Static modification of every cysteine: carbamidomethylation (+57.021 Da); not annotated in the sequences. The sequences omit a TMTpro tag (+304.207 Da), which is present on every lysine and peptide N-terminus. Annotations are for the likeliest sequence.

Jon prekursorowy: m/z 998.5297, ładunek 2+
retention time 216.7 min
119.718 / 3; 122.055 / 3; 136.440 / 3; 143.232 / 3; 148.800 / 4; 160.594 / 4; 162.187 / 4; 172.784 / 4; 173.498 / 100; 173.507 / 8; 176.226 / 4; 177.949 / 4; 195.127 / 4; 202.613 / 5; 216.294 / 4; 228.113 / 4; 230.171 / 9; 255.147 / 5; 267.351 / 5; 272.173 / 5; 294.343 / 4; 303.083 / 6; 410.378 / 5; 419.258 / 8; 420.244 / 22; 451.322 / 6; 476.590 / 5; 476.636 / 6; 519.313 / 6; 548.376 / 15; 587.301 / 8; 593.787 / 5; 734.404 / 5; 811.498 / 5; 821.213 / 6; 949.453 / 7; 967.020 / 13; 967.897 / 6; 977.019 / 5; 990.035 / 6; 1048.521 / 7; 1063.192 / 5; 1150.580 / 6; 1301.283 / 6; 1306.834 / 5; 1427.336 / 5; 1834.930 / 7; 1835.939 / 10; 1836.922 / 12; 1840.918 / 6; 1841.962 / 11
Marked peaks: 255.147: y2-NH3, 272.173: y2, 420.244: b1, 519.313: b2, 587.301: y5, 734.404: b4, 949.453: y9, 1048.521: y10
ID: DVTNLTVGGFTPMSPR (90%)
Modified residues: only the fixed ones
Theoretical neutral mass: 1995.0420 Da
Explained intensity: 16%
Backbone bonds with an ion: 7 of 15
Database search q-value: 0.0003
Species: Mus musculus
Neutral mass: 1995.045 Da

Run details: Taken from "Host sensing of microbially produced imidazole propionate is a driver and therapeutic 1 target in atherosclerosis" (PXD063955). The origin of the sample is Mus musculus. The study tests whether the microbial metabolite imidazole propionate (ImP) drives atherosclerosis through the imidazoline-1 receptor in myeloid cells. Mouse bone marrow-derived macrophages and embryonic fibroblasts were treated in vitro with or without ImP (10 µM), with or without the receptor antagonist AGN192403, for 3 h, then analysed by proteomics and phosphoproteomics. The digestion used trypsin. How were the spectra acquired? On Orbitrap Fusion, using HCD.